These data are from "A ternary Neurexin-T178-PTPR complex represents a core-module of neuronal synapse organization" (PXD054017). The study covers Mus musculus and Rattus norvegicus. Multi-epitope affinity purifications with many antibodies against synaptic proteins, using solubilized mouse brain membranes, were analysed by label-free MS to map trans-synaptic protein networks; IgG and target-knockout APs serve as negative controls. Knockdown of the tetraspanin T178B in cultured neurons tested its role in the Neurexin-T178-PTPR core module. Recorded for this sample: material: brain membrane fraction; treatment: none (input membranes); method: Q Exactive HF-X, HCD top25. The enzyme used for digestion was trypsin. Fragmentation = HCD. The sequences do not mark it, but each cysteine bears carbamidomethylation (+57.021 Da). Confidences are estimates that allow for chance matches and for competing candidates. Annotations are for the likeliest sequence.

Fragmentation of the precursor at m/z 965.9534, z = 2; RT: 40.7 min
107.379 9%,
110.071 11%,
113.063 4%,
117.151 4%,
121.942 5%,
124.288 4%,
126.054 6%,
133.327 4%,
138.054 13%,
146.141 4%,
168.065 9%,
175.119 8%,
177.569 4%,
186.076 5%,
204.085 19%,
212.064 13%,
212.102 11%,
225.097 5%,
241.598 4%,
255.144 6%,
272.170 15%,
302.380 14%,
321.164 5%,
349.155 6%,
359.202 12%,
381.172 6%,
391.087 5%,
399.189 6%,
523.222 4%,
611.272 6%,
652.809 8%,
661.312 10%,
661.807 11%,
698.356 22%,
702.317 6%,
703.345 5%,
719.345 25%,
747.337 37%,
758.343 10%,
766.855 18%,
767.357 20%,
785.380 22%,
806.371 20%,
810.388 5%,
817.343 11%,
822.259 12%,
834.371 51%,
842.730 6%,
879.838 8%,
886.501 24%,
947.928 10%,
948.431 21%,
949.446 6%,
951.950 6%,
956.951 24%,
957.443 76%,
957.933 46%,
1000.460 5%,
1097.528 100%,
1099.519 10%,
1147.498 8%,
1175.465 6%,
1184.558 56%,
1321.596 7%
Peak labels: {"y1": 175.12, "y2": 272.17, "y3": 359.20, "y6": 698.36, "y7": 785.38, "y9": 1000.46, "y10": 1097.53, "y11": 1184.56, "y12": 1321.60, "y12²⁺": 661.31, "y14²⁺": 766.86, "y15²⁺": 810.39, "b4": 399.19, "b7": 747.34, "b8": 834.37, "y2-NH3": 255.14, "y12-NH3²⁺": 652.81, "y14-NH3²⁺": 758.34, "b4-H2O": 381.17, "b8-NH3": 817.34, "a7": 719.35, "a8": 806.37, "precursor-H2O²⁺": 956.95, "precursor-NH3²⁺": 957.44, "int. PN": 212.10, "int. HS": 225.10, "int. PNH": 349.16, "int. PSQSPN": 611.27, "immonium H": 110.07, "y12²⁺ isotope": 661.81, "y14²⁺ isotope": 767.36, "precursor-NH3²⁺ isotope": 957.93}
Candidates:
* [-17.0265]-QLSSPNHSPSQSPNQSPR: 99%
Modified residues: cyclisation to pyroglutamate on the N-terminus; Chemical formula: C79H123N27O30; Calculated mass: 1929.8929 Da; Intensity explained: 72%; Bonds covered: 11 of 17; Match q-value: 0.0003; Observed mass: 1929.892 Da; Order not shown by the fragments: Q1-S3, P5-N6, S10-Q11, P13-Q15